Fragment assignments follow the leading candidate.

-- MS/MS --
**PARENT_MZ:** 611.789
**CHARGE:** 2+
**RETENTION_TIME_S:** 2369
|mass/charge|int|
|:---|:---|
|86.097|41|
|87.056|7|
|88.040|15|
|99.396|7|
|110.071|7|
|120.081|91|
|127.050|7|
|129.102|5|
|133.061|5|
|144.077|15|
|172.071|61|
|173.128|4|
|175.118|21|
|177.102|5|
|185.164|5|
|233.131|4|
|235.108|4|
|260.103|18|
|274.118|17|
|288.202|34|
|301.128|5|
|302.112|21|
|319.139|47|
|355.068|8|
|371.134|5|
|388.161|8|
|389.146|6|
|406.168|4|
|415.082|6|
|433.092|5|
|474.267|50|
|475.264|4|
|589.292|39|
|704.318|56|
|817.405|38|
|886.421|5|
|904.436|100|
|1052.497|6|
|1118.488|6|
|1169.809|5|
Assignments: y1 at 175.118 | y2 at 288.202 | y4 at 474.267 | y5 at 589.292 | y6 at 704.318 | y7 at 817.405 | y8 at 904.436 | b2 at 172.071 | b3 at 319.139 | b4 at 406.168 | y8-H2O at 886.421 | b3-H2O at 301.128 | b3-NH3 at 302.112 | b4-H2O at 388.161 | b4-NH3 at 389.146 | a1 at 87.056 | a2 at 144.077 | FS internal at 235.108 | imm. L/I at 86.097 | imm. D at 88.040 | imm. F at 120.081
Match: NGFSLDDGELR (toss-up, 50%) / NGFSLDDGEIR (toss-up, 50%)
The I/L forms fit the peaks equally well.

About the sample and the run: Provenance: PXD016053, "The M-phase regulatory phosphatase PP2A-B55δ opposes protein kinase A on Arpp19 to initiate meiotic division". This sample is of Xenopus laevis origin. Peptides were produced with trypsin as the protease. Tandem mass spectra were obtained on Q Exactive Plus.